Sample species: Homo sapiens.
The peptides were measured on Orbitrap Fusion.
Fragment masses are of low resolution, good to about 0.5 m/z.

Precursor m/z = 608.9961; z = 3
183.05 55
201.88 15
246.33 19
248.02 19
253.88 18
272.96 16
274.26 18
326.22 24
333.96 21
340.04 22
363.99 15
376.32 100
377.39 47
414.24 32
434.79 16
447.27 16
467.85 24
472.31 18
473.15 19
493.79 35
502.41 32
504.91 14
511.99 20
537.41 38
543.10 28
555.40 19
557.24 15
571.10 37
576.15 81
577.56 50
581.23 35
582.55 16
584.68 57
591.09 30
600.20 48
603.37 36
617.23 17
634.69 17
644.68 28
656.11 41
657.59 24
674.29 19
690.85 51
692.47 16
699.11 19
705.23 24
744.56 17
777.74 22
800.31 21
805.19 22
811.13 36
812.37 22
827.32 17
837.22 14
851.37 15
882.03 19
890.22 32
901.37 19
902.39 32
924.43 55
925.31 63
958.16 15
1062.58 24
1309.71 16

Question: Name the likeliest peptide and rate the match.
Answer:
#1 (+229.16)-DS(+79.97)ADLLPLDSLK(+229.16) (very strong, 98%)

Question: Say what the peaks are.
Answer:
- y1, 376.32
- b6, 924.43
- b4-H3PO4, 600.20
- b5, 811.13
- b7-H2O++, 502.41
- y10++, 657.59
- b2, 511.99
- y8-H2O++ or a3, 555.40
- y4-NH3, 674.29
- y6, 901.37
- y2-NH3, 472.31